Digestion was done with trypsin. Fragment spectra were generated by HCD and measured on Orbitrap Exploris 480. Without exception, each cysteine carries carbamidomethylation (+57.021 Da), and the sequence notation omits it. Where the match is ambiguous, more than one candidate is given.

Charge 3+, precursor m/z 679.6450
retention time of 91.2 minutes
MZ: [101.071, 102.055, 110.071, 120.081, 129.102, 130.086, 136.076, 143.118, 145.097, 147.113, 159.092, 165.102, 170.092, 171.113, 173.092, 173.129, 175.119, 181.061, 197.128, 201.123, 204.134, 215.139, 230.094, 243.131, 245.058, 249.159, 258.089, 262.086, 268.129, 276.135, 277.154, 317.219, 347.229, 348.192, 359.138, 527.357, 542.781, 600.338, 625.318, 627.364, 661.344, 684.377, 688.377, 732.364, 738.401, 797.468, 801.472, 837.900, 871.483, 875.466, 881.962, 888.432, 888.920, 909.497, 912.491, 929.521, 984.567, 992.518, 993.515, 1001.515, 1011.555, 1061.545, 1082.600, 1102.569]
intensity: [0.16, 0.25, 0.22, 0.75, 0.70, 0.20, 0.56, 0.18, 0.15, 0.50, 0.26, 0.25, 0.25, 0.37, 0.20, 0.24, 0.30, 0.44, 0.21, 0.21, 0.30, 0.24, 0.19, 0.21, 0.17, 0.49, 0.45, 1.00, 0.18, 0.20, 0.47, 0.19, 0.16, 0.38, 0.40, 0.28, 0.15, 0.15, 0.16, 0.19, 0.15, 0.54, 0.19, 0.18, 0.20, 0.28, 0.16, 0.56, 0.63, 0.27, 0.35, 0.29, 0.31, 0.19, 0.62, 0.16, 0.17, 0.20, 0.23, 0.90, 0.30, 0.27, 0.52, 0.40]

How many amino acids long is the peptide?
16 residues.

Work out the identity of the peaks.
147.113 y1
347.229 y3
625.318 y5
738.401 y6
875.466 y7
1061.545 y8
837.900 y13 2+
888.432 y14 2+
262.086 b2
129.102 y1-H2O
130.086 y1-NH3
245.058 b2-NH3
101.071 immonium Q
110.071 immonium H
136.076 immonium Y
159.092 immonium W

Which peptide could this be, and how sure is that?
1) NM(ox)TPDSWQWHLYDTVK, 99%